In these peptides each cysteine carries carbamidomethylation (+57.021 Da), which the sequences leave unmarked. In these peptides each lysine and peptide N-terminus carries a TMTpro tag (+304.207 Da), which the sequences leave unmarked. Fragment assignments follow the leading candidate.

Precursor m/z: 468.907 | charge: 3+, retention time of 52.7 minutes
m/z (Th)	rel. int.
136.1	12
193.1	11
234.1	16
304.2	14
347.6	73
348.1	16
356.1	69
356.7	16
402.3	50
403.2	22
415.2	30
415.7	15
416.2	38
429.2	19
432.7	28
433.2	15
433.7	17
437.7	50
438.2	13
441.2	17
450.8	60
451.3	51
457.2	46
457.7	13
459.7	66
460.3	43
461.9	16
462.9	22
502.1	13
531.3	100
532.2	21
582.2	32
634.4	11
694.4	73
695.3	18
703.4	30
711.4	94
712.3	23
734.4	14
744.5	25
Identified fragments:
* 136.1 = imm Y
* 347.6 = y5^2
* 402.3 = y3
* 437.7 = b4^2
* 462.9 = precursor-H2O^3
* 502.1 = b5^2
* 531.3 = y4
* 532.2 = y4 M+1
* 582.2 = b2
* 694.4 = y5
* 695.3 = y5 M+1
* 711.4 = b3
* 712.3 = b3 M+1
Interpretation: YNEYENLR [99%]
PTMs: only the fixed ones; Molecular formula: C56[13C]7H94N14[15N]2O20; Explained intensity: 44%; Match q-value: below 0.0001; Source protein: Proteasome subunit alpha (prcA, A0A291Q4N4); Position in protein: 68-75

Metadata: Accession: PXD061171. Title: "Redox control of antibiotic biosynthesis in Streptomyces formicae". Derived from Streptomyces formicae. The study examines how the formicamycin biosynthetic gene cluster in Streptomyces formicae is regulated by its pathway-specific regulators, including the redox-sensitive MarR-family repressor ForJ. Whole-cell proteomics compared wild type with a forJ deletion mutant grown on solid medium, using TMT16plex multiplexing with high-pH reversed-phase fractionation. Sample details: material: whole-cell biomass; medium: SFM agar; time: 5 days growth. The enzyme used for digestion was trypsin. Acquisition: CID on Orbitrap Eclipse. MS2 resolution: low (0.5 m/z tolerance).